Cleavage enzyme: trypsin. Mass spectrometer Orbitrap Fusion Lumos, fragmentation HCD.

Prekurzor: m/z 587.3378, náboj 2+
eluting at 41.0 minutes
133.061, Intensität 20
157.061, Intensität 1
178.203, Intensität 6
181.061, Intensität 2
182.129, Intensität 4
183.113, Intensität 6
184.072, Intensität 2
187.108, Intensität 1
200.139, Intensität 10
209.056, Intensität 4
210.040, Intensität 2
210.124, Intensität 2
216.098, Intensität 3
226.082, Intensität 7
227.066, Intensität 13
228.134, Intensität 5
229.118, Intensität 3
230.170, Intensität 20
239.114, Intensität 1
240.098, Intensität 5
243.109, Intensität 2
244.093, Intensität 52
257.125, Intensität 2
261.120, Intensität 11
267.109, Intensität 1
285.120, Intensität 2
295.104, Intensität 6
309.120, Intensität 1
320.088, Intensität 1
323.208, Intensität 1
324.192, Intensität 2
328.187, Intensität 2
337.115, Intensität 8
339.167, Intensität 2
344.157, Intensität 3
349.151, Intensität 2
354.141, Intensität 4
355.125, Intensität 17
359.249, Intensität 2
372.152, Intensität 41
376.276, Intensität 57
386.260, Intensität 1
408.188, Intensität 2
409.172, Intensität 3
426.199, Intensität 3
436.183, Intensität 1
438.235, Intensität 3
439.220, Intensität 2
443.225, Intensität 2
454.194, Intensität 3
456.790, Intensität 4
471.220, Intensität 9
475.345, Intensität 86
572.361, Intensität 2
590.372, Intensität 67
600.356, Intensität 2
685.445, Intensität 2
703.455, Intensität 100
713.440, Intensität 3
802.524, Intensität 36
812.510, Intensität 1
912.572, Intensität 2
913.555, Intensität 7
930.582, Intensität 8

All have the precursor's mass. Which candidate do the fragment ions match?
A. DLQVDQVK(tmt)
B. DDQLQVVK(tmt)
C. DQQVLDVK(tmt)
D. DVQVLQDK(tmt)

C, namely DQQVLDVK(tmt).

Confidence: 0.99
Annotation: 376.276 y1 | 475.345 y2 | 590.372 y3 | 703.455 y4 | 802.524 y5 | 930.582 y6 | 244.093 b2 | 372.152 b3 | 471.220 b4 | 359.249 y1-17 | 572.361 y3-18 | 685.445 y4-18 | 912.572 y6-18 | 913.555 y6-17 | 456.790 y6-18^2 | 226.082 b2-18 | 227.066 b2-17 | 354.141 b3-18 | 355.125 b3-17 | 454.194 b4-17 | 216.098 a2 | 344.157 a3 | 443.225 a4 | 200.139 QV-28 internal | 228.134 QV internal | 229.118 LD internal | 257.125 QQ internal | 328.187 VLD internal | 230.170 cleaved tag